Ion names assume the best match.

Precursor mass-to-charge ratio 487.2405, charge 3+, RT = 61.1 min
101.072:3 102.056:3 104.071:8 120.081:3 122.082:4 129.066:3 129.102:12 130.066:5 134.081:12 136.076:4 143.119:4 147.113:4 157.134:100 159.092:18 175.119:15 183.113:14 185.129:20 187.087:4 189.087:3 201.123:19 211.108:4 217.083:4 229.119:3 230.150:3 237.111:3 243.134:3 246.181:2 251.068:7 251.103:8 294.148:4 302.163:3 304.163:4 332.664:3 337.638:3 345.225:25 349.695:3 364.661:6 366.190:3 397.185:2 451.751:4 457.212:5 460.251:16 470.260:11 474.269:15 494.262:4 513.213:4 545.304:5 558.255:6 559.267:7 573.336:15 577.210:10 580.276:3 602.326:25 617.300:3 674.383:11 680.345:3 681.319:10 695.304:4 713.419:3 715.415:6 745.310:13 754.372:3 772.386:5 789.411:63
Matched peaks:
m/z 602.326: y6
m/z 474.269: y4
m/z 175.119: y1
m/z 745.310: b8
m/z 577.210: b6
m/z 715.415: y7
m/z 545.304: y5
m/z 513.213: b6-64
m/z 304.163: y2
m/z 102.056: imm. E
m/z 349.695: y7-17(2+)
Likeliest peptide: M[Oxidation]GPAM[Oxidation]GPALGAGIER - 99%
Monoisotopic mass: 1458.6959 Da; Cleavages seen: 7 of 14; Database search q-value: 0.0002; Protein: Heterogeneous nuclear ribonucleoprotein M (HNRNPM, P52272); Location: 592-606; Observed mass: 1458.700 Da

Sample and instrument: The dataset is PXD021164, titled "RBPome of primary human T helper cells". The sample is from Homo sapiens. Protease: trypsin. Instrument: Q Exactive HF (fragmentation by HCD).